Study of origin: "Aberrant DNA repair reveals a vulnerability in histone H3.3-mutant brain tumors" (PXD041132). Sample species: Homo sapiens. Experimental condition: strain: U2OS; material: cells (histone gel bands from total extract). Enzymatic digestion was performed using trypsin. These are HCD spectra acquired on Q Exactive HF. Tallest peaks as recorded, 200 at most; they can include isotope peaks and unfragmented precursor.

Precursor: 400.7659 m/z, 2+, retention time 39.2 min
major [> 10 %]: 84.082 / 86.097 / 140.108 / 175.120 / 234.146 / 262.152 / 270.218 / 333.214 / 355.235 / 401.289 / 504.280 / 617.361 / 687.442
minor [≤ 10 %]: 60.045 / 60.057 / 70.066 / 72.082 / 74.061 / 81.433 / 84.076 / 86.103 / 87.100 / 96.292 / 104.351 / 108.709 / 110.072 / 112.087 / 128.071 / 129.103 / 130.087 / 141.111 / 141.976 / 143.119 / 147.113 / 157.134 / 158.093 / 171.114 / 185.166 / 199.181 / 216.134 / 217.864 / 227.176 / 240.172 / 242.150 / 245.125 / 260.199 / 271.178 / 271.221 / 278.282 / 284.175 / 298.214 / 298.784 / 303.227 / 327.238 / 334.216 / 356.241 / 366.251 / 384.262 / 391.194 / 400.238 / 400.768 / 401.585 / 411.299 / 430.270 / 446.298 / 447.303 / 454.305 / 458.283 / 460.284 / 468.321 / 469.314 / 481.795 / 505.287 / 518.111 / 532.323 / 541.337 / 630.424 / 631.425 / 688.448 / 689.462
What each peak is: 147.113 [y1 +K]; 234.146 [y2 +S]; 333.214 [y3 +V]; 446.298 [y4 +I]; 630.424 [y5 +K[Propionyl]]; 687.442 [y6 +G]; 171.114 [b2 +LG]; 355.235 [b3 +K[Propionyl]]; 468.321 [b4 +I]; 129.103 [y1-H2O]; 130.087 [y1-NH3]; 216.134 [y2-H2O]; 143.119 [a2]; 327.238 [a3]; 400.768 [prec++]; 242.150 [int(GK[Propionyl])]; 270.218 [int(K[Propionyl]I-CO)]; 298.214 [int(K[Propionyl]I)]; 454.305 [int(GK[Propionyl]IV)]; 60.045 [imm. S]; 72.082 [imm. V]; 84.082 [imm. K-NH3]; 86.097 [imm. L/I]; 87.100 [imm. L/I isotope]; 271.221 [int(K[Propionyl]I-CO) isotope]; 334.216 [y3 isotope]; 356.241 [b3 isotope]; 447.303 [y4 isotope]; 631.425 [y5 isotope]; 688.448 [y6 isotope]
Proposed sequence: LGK[Propionyl]IVSK
Conf.: 90%
Could also be: none
Mods: propionylation on K3; Calculated monoisotopic mass: 799.5167 Da; Precursor error: +0.6 ppm; Share of listed intensity explained: 51%; Backbone bonds with an ion: 6 of 6; From protein: Calumenin (CALU, O43852); Protein positions: 73-79; Protein's organism: Homo sapiens; Observed mass: 799.517 Da; Residues whose order the peaks leave open: none